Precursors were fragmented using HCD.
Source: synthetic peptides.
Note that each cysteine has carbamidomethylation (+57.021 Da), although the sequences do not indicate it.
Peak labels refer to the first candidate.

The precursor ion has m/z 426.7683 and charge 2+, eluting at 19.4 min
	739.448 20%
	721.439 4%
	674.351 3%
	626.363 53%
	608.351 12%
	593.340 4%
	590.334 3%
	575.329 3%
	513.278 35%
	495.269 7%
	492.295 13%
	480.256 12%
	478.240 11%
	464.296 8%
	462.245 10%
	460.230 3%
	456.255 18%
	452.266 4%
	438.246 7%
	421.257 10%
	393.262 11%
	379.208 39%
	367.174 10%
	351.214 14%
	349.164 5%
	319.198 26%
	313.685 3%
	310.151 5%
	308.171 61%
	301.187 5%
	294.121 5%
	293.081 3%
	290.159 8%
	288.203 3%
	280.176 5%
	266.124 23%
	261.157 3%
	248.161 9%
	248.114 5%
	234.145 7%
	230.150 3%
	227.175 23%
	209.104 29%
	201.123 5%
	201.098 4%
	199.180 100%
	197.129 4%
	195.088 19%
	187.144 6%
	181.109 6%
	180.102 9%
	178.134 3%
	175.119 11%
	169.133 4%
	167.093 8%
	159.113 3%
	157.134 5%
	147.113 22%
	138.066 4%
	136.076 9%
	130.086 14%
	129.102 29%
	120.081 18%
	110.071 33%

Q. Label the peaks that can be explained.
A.
y1 147.113
y2 248.161
y3 319.198
y4 456.255
y5 513.278
y6 626.363
y6^2+ 313.685
y7 739.448
b2 227.175
y1-H2O 129.102
y1-NH3 130.086
y2-H2O 230.150
y3-H2O 301.187
y4-H2O 438.246
y5-H2O 495.269
y6-H2O 608.351
y7-H2O 721.439
a2 199.180
internal GH-CO 167.093
internal HA-CO 181.109
internal GH 195.088
internal HA 209.104
internal GHA 266.124
internal LGH 308.171
internal HAT 310.151
internal GHAT 367.174
internal LGHA 379.208
internal LLGH 421.257
imm(H) 110.071

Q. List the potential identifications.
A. ILLGHATK - 0.99

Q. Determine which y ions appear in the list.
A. y1, y2, y3, y4, y5, y6 and y7.